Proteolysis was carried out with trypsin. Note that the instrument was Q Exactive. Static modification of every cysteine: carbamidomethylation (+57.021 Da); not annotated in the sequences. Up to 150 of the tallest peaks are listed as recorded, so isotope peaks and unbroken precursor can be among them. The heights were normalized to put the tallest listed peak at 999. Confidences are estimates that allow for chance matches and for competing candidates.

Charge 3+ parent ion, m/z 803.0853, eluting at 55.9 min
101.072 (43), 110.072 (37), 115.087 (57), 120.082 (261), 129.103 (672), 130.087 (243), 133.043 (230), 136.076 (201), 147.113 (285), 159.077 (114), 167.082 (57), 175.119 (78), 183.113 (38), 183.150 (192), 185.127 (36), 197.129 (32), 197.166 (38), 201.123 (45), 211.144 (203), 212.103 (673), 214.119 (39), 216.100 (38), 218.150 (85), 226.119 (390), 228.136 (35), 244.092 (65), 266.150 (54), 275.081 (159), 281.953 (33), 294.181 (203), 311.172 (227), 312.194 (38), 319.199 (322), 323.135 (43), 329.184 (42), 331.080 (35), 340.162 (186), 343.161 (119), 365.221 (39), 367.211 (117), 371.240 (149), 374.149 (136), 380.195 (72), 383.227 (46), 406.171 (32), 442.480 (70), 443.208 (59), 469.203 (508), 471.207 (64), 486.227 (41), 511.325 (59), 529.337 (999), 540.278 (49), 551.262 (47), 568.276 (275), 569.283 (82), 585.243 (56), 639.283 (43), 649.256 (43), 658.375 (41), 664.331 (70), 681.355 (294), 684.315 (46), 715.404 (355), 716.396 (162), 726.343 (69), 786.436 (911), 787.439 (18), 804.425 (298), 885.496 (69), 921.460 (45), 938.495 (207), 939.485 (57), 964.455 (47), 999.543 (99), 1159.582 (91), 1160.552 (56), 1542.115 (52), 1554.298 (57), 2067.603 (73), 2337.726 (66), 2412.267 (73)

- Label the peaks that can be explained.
  Q immonium = 101.072, y1-H2O = 129.103, y1-NH3 = 130.087, C(cam) immonium = 133.043, y1 = 147.113, b2 = 159.077, y2-NH3 = 201.123, y2 = 218.150, VAG internal = 228.136, PLT-H2O internal = 294.181, PNV internal = 311.172, PLT internal = 312.194, y3 = 319.199, PQN internal = 340.162, NEV internal = 343.161, NVC internal = 374.149, PLTA internal = 383.227, PQNE internal = 469.203, PNVC internal = 471.207, y5-H2O = 511.325, y5 = 529.337, PQNEV internal = 568.276, PQNEV internal isotope = 569.283, PNVCN internal = 585.243, y6 = 658.375, PQNEVL internal = 681.355, PNVCNV internal = 684.315, y7 = 715.404, b7 = 726.343, y8 = 786.436, y8 isotope = 787.439, y9 = 885.496, b9-NH3 = 921.460, b9 = 938.495, y10 = 999.543, y11 = 1159.582

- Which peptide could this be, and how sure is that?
  TGVPQNEVLPNVCNVAGEPLTAK
Estimated confidence: very strong

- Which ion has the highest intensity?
  The peak at m/z 529.337 is y5: the last 5 residues (PLTAK), charge 1+.

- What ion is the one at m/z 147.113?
  m/z 147.113 represents y1, namely the last residue (K), charge 1+.

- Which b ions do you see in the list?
  b2, b7 and b9.